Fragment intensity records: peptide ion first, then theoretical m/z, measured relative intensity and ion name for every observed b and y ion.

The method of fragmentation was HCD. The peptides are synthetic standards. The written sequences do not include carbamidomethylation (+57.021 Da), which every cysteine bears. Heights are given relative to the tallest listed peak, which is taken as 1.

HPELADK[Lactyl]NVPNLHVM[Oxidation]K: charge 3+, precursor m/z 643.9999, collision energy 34
	147.113=0.13 y1
	235.119=0.23 b2
	294.148=0.15 y2
	393.217=0.06 y3
	427.731=0.30 y7^2
	432.217=0.09 b7^2
	477.246=0.05 b4
	489.238=0.07 b8^2
	530.276=0.26 y4
	538.772=0.12 b9^2
	548.283=0.13 b5
	643.360=0.14 y5
	663.310=0.20 b6
	757.403=0.12 y6
	854.455=1.00 y7
	863.426=0.32 b7
	953.524=0.05 y8
	977.469=0.56 b8
	1076.537=0.08 b9

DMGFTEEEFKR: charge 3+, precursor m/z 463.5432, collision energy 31
	175.119=1.00 y1
	247.075=0.17 b2
	303.214=0.01 y2
	304.096=0.03 b3
	354.687=0.03 y5^2
	419.209=0.04 y6^2
	450.282=0.09 y3
	469.733=0.39 y7^2
	543.267=0.06 y8^2
	571.777=0.52 y9^2
	579.325=0.20 y4
	708.367=0.42 y5
	837.410=0.27 y6
	938.458=0.35 y7

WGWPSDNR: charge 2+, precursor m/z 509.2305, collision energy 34
	175.119=0.10 y1
	244.108=0.11 b2
	289.162=0.34 y2
	294.640=0.09 y5^2
	387.680=0.01 y6^2
	404.189=0.03 y3
	430.187=0.04 b3
	491.221=0.08 y4
	588.274=1.00 y5
	774.353=0.09 y6
	831.374=0.25 y7

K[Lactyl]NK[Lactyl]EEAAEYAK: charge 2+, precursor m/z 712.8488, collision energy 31
	147.113=0.62 y1
	218.150=0.76 y2
	315.166=0.91 b2
	381.213=0.62 y3
	391.190=0.01 y7^2
	422.706=0.03 b6^2
	458.225=0.02 b7^2
	510.256=0.40 y4
	515.282=0.87 b3
	555.769=0.20 y9^2
	581.293=0.55 y5
	604.278=0.11 b9^2
	612.791=0.04 y10^2
	644.325=0.23 b4
	652.330=0.59 y6
	773.368=0.06 b5
	781.373=0.70 y7
	844.405=0.08 b6
	910.415=1.00 y8
	915.442=0.06 b7
	1044.484=0.17 b8
	1110.531=0.98 y9
	1207.548=0.10 b9
	1224.574=0.50 y10

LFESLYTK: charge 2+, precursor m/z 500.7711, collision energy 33
	147.113=0.47 y1
	248.160=0.53 y2
	261.160=0.07 b2
	390.202=0.03 b3
	411.224=0.40 y3
	444.229=0.07 y7^2
	477.234=0.26 b4
	590.318=0.10 b5
	887.451=1.00 y7

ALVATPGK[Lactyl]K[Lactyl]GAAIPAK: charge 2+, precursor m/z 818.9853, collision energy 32
	147.113=0.28 y1
	185.128=0.58 b2
	218.150=0.08 y2
	284.197=0.54 b3
	315.203=1.00 y3
	355.234=0.23 b4
	428.287=0.13 y4
	456.282=0.14 b5
	499.324=0.03 y5
	514.311=0.03 y9^2
	534.308=0.01 b10^2
	553.334=0.04 b6
	570.361=0.03 y6
	591.348=0.53 y11^2
	605.346=0.02 b12^2
	627.382=0.14 y7
	641.872=0.15 y12^2
	710.414=0.02 b14^2
	810.472=0.06 b8
	827.499=0.15 y8
	1010.588=0.01 b9
	1027.615=0.03 y9
	1067.609=0.03 b10
	1084.636=0.16 y10
	1138.647=0.01 b11
	1181.689=0.99 y11
	1282.737=0.07 y12
	1322.768=0.01 b13
	1353.774=0.09 y13
	1452.842=0.01 y14

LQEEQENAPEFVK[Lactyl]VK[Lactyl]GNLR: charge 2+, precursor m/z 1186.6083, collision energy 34
	175.119=0.23 y1
	242.150=0.22 b2
	288.203=0.05 y2
	371.193=0.09 b3
	459.267=0.17 y4
	500.235=0.04 b4
	659.383=0.24 y5
	758.452=0.18 y6
	958.568=0.26 y7
	1057.636=0.12 y8
	1204.705=0.12 y9
	1430.800=1.00 y11
	1501.837=0.21 y12
	1615.880=0.14 y13
	1744.923=0.09 y14

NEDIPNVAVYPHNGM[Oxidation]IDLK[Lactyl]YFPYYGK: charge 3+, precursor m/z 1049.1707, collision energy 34
	147.113=0.13 y1
	204.134=0.13 y2
	244.093=0.78 b2
	359.120=1.00 b3
	367.198=0.31 y3
	627.314=0.59 y5
	774.382=0.14 y6
	937.445=0.09 y7

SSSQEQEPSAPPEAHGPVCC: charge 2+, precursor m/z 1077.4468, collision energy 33
	175.071=0.05 b2
	339.079=0.13 y2
	390.162=0.03 b4
	519.205=0.09 b5
	592.222=0.09 y5
	647.263=0.06 b6
	729.281=0.14 y6
	776.306=0.07 b7
	800.318=0.12 y7
	1026.413=0.11 y9
	1123.466=1.00 y10
	1194.503=0.11 y11
	1378.588=0.60 y13
	1507.630=0.05 y14

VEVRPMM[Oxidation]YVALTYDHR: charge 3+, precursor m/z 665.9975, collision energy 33
	175.119=0.23 y1
	229.118=0.21 b2
	295.638=0.02 y4^2
	312.178=1.00 y2
	328.187=0.02 b3
	346.162=0.10 y5^2
	356.694=0.03 b6^2
	402.704=0.06 y6^2
	427.205=0.08 y3
	430.212=0.46 b7^2
	438.222=0.03 y7^2
	484.288=0.07 b4
	511.744=0.23 b8^2
	561.278=0.07 b9^2
	590.268=0.18 y4
	596.796=0.02 b10^2
	691.316=0.52 y5
	703.862=0.04 b12^2
	712.381=0.15 b6
	804.400=0.40 y6
	859.416=0.51 b7
	875.437=0.87 y7
	884.437=0.08 y14^2
	948.958=0.04 y15^2
	974.505=0.14 y8
	1022.480=0.46 b8
	1121.548=0.11 b9
	1137.569=0.04 y9
	1192.585=0.18 b10
	1305.669=0.02 b11

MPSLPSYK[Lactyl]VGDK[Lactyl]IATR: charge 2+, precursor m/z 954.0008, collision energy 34
	175.119=0.53 y1
	229.101=0.09 b2
	316.133=0.24 b3
	347.204=0.07 y3
	429.217=0.07 b4
	660.404=0.16 y5
	832.452=0.37 y7
	931.521=0.26 y8
	1131.637=0.16 y9
	1381.732=0.15 y11
	1478.785=1.00 y12

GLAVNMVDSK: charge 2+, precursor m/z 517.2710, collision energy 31
	147.113=0.06 y1
	171.113=1.00 b2
	234.145=0.33 y2
	242.150=0.64 b3
	290.144=0.01 y5^2
	341.218=0.04 b4
	347.165=0.02 y6^2
	349.172=0.28 y3
	396.700=0.02 y7^2
	432.218=0.02 y8^2
	448.240=0.17 y4
	455.261=0.01 b5
	488.760=0.01 y9^2
	579.281=0.21 y5
	586.302=0.02 b6
	685.370=0.01 b7
	693.324=0.79 y6
	792.392=0.39 y7
	800.397=0.01 b8
	863.429=0.60 y8
	887.429=0.01 b9

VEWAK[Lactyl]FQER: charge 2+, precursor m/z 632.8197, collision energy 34
	175.119=0.17 y1
	229.118=0.28 b2
	304.162=0.08 y2
	390.206=0.04 y5^2
	415.198=0.14 b3
	425.725=0.01 y6^2
	432.220=0.16 y3
	486.235=0.06 b4
	518.764=0.05 y7^2
	579.289=0.59 y4
	686.351=0.01 b5
	779.405=0.70 y5
	833.419=0.03 b6
	850.442=1.00 y6
	1036.521=0.92 y7
	1165.564=0.13 y8

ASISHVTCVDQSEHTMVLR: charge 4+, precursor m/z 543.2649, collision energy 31
	159.076=0.65 b2
	175.119=0.98 y1
	288.203=0.14 y2
	298.164=0.11 b6^2
	378.713=0.28 y6^2
	443.234=0.43 y7^2
	478.237=0.26 b9^2
	486.750=0.44 y8^2
	496.251=0.30 b5
	518.312=0.17 y4
	535.750=0.08 b10^2
	550.779=0.22 y9^2
	595.320=0.20 b6
	599.780=0.17 b11^2
	604.622=0.26 y15^3
	608.293=0.76 y10^2
	619.360=1.00 y5
	628.286=0.09 b17^3
	633.633=0.34 y16^3
	657.827=0.24 y11^2
	665.980=0.26 b18^3
	671.328=0.60 y17^3
	696.367=0.11 b7
	700.338=0.54 y18^3
	707.817=0.11 b13^2
	737.842=0.07 y12^2
	756.419=0.52 y6
	776.346=0.04 b14^2
	788.366=0.13 y13^2
	837.901=0.49 y14^2
	856.398=0.11 b8
	972.493=0.33 y8
	1198.552=0.08 b11
	1215.579=0.14 y10
	1314.647=0.04 y11
	1474.678=0.02 y12